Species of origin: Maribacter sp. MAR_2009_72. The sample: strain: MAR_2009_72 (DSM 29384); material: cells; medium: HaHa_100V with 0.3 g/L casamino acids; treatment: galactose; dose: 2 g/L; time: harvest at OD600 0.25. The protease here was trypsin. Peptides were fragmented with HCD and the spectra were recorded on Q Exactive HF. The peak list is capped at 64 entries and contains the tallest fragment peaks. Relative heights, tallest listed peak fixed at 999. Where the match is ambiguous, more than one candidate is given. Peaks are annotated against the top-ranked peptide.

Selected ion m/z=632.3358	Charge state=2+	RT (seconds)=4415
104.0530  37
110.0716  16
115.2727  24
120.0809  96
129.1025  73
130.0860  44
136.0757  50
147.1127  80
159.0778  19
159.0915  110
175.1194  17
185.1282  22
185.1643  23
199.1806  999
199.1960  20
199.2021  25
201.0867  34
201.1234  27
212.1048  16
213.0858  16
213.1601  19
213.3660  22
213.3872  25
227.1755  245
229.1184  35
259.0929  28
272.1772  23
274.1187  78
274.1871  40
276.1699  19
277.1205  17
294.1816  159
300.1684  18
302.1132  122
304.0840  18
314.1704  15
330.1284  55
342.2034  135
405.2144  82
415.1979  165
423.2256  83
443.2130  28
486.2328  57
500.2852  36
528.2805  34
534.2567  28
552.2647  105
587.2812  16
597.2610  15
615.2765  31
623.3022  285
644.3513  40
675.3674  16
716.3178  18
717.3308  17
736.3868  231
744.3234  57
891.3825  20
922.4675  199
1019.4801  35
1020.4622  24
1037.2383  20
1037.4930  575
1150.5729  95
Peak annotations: 147.1127 (y1), 294.1816 (y2), 423.2256 (y3), 552.2647 (y4), 623.3022 (y5), 736.3868 (y6), 922.4675 (y7), 1037.4930 (y8), 1150.5729 (y9), 227.1755 (b2), 342.2034 (b3), 528.2805 (b4), 129.1025 (y1-H2O), 130.0860 (y1-NH3), 276.1699 (y2-H2O), 405.2144 (y3-H2O), 534.2567 (y4-H2O), 1019.4801 (y8-H2O), 1020.4622 (y8-NH3), 199.1806 (a2), 500.2852 (a4), 185.1282 (int LA), 201.0867 (int AE), 201.1234 (int ID-CO), 229.1184 (int ID), 259.0929 (int EE), 272.1772 (int WL-CO), 274.1187 (int DW-CO), 277.1205 (int EF), 300.1684 (int WL), 302.1132 (int DW), 314.1704 (int LAE), 330.1284 (int AEE), 415.1979 (int IDW), 443.2130 (int LAEE), 486.2328 (int DWLA), 120.0809 (Imm-F), 159.0915 (Imm-W)
Sequences that fit:
- IIDWLAEEFK (99%)
Modifications: none
Intensity explained: 88%
Backbone bonds with an ion: 9 of 9
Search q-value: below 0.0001
Neutral mass: 1262.657 Da
Order taken from the database: none